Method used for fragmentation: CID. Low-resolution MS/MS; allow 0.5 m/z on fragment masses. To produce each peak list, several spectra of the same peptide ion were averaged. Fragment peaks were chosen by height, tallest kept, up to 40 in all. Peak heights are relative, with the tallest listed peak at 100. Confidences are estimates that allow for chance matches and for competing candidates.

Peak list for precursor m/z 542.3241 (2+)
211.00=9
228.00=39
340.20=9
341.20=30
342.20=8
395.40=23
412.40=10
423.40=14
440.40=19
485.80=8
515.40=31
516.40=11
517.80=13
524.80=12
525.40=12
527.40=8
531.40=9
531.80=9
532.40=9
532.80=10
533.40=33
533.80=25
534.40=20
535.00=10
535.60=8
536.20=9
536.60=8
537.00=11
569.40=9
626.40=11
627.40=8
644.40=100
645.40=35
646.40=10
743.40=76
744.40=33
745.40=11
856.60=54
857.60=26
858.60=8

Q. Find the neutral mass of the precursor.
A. 1082.634 Da, i.e. (m/z − 1.00728) × 2.

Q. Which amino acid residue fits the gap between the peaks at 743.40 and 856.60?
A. Spacing 113.20 -> leucine or isoleucine (L/I), residue mass 113.08.

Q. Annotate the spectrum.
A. 211.00: b2-NH3; 228.00: b2; 341.20: b3; 412.40: a4; 423.40: b4-NH3; 440.40: b4; 485.80: y9++; 515.40: y5; 516.40: y5 13C; 533.40: parent-H2O++; 569.40: b5; 626.40: y6-H2O; 644.40: y6; 645.40: y6 13C; 743.40: y7; 744.40: y7 13C; 856.60: y8; 857.60: y8 13C

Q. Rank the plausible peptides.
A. LNLVEPLSAK
Estimated confidence: 0.99

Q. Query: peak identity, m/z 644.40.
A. It is y6 at m/z 644.40: the last 6 residues (EPLSAK), charge 1+.

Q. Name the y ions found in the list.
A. y5, y6, y7, y8 and y9.